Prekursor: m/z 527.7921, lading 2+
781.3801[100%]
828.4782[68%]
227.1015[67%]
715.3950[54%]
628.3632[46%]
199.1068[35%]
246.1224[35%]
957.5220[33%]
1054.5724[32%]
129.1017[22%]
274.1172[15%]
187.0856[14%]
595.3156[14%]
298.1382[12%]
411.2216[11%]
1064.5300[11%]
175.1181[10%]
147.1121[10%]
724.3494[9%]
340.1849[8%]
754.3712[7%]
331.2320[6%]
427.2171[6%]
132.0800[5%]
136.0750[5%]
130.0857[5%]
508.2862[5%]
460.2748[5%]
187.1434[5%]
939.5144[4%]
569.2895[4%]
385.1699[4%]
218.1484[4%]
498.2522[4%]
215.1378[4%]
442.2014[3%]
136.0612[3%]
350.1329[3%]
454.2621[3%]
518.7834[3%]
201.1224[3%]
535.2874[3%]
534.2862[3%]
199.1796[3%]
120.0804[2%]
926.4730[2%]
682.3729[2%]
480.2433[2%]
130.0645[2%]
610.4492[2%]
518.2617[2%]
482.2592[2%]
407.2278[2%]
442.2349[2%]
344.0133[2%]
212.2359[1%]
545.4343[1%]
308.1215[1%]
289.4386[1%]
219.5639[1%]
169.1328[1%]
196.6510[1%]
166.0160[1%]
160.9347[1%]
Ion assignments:
y1 +K 147.1121
y2 +A 218.1484
y3 +L 331.2320
y4 +E 460.2748
y6 +PA 628.3632
y7 +S 715.3950
y8 +I 828.4782
y9 +E 957.5220
b2 +PE 227.1015
b3 +I 340.1849
b4 +S 427.2171
b7 +PAE 724.3494
y1-H2O 129.1017
y1-NH3 130.0857
y2-NH3 201.1224
y9-H2O 939.5144
a2 199.1068
parent-H2O++ 518.7834
parent 1054.5724
internal-PAE 298.1382
internal-SPAE 385.1699
internal-PAEL 411.2216
internal-PAELA 482.2592
What it could be:
- PEISPAELAK - 99%
Mods: none
Chemical formula: C47H79N11O16
Calculated mass: 1053.5706 Da
Precursor mass error: -0.9 ppm
Order taken from the database: P5-A6

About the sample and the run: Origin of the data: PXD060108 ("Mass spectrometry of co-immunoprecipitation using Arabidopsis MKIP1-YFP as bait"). Biological source: Arabidopsis thaliana. Peptides were produced with trypsin as the protease. The instrument in this experiment was Q Exactive. Multiply charged fragments may be listed at their singly charged m/z, since the data were charge-deconvoluted.